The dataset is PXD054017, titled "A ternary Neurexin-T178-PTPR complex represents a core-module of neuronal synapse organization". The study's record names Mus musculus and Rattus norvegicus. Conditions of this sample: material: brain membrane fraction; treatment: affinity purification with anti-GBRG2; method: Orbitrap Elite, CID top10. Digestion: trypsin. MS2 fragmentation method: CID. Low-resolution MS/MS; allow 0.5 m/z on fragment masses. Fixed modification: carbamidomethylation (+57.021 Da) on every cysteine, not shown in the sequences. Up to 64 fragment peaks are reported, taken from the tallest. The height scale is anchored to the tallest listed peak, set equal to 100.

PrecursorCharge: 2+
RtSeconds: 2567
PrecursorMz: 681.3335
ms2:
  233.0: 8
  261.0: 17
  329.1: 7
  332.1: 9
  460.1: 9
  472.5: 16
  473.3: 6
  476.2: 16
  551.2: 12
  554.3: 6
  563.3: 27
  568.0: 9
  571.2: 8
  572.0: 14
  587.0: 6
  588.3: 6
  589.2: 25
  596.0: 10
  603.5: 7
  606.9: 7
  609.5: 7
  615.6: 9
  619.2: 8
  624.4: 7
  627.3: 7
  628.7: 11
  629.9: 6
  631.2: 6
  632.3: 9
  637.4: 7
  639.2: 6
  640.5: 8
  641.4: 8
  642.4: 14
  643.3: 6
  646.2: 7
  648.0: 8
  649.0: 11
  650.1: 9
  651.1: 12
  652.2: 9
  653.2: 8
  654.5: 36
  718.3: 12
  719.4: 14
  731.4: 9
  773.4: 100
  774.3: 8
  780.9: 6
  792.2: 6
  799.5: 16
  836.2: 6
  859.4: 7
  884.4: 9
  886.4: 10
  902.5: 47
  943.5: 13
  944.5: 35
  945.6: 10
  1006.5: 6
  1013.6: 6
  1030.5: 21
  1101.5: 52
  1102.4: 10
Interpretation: MEAQEPLSSEKL
P(correct): 0.99
Lower-ranked matches: -
Molecular formula: C57H96N14O22S
Precursor mass error: -1.5 ppm
Bonds covered: 6 of 11
Stretches of unproven order: M1-E2, P6-L7, S9-L12
Assignments: a2 = 233.0; b2 = 261.0; b3 = 332.1; b4 = 460.1; y4 = 476.2; y10²⁺ = 551.2; y5 = 563.3; b5-H2O = 571.2; b5 = 589.2; y7 = 773.4; y7+i = 774.3; b7 = 799.5; y8-H2O = 884.4; b8 = 886.4; y8 = 902.5; y9-NH3 = 1013.6; y9 = 1030.5; y10 = 1101.5